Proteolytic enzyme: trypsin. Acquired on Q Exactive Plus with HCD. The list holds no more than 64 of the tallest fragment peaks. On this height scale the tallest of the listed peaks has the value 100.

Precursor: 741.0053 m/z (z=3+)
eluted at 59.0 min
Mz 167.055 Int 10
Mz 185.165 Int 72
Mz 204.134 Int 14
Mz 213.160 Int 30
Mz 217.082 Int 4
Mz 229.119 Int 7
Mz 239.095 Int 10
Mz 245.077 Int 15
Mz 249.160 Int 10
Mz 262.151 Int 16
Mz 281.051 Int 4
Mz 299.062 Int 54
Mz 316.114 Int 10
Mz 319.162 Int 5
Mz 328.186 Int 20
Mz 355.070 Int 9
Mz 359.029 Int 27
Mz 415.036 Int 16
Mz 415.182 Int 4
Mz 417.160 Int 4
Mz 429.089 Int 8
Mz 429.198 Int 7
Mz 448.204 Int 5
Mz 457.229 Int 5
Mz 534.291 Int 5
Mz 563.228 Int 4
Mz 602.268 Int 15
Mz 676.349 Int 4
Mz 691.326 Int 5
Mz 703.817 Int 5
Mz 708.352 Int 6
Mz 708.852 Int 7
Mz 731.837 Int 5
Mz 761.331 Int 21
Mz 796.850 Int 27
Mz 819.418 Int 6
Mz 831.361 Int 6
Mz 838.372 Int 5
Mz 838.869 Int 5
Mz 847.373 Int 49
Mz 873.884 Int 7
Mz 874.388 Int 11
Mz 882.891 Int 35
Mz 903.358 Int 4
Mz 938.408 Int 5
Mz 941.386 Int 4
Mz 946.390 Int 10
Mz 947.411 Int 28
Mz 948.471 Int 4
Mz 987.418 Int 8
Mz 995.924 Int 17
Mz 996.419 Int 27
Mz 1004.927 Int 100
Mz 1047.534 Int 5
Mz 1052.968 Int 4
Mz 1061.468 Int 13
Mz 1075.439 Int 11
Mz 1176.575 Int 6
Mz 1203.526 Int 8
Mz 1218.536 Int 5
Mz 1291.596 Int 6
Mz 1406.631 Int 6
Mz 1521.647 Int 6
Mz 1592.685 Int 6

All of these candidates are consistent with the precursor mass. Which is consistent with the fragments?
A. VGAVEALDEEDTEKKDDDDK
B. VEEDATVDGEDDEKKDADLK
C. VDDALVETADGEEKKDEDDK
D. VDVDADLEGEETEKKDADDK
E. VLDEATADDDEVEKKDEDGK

E; VLDEATADDDEVEKKDEDGK. Matched b and y ions per candidate: 1 for A, 3 for B, 1 for C, 7 for D and 24 for E.

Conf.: confident, 99%
Fragment ions:
- 185.165: a2+
- 204.134: y2+
- 213.160: b2+
- 217.082: int DE-CO
- 229.119: int LD
- 245.077: int DE
- 316.114: int DEA
- 319.162: y3+
- 328.186: b3+
- 417.160: int DEAT
- 429.198: int LDEA
- 448.204: y4+
- 457.229: b4+
- 563.228: y5+
- 691.326: y6+
- 703.817: y12++
- 761.331: y13++
- 796.850: y14++
- 819.418: y7+
- 838.372: y15-H2O++
- 838.869: y15-H2O++ isotope
- 847.373: y15++
- 873.884: y16-H2O++
- 874.388: y16-H2O++ isotope
- 882.891: y16++
- 938.408: y17-H2O++
- 947.411: y17++
- 948.471: y8+
- 995.924: y18-H2O++
- 996.419: y18-NH3++
- 1004.927: y18++
- 1047.534: y9+
- 1061.468: y19++
- 1176.575: y10+
- 1291.596: y11+
- 1406.631: y12+
- 1521.647: y13+
- 1592.685: y14+